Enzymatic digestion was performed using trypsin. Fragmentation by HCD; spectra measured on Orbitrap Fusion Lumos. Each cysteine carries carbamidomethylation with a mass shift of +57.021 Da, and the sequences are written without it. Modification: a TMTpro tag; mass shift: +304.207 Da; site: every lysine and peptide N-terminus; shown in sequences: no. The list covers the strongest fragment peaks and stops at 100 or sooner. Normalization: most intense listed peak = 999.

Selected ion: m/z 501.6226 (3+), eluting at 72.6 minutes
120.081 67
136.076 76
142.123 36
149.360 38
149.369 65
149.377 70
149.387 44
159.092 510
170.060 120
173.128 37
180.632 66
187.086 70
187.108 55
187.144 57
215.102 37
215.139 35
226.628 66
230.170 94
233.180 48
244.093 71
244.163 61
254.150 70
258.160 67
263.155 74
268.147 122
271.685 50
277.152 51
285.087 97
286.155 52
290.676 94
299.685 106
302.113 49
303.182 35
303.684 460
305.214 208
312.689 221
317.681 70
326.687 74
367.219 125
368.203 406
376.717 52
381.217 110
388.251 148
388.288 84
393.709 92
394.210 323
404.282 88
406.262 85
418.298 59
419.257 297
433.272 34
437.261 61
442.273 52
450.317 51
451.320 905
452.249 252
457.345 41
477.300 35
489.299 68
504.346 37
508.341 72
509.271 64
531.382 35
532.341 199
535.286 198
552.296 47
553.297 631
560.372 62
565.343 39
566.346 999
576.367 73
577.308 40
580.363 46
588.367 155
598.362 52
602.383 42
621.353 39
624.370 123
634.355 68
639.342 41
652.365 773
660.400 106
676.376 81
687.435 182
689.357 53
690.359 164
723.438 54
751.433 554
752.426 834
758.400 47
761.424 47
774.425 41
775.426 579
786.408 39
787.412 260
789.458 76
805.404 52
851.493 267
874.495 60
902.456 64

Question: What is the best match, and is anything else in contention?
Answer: M(ox)TVVWDK (0.99)

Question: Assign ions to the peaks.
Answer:
mz,ion
566.35,y2
451.32,y1
752.43,y3
652.37,b3
553.30,b2
751.43,b4
159.09,imm. W
368.20,y3-NH3(2+)
851.49,y4
452.25,b1
305.21,intact tag
535.29,b2-H2O
687.44,b4-CH4SO
588.37,b3-CH4SO
624.37,a3
634.36,b3-H2O
489.30,b2-CH4SO
258.16,int(VW-CO)
723.44,a4
286.16,int(VW)
376.72,y3(2+)
302.11,int(WD)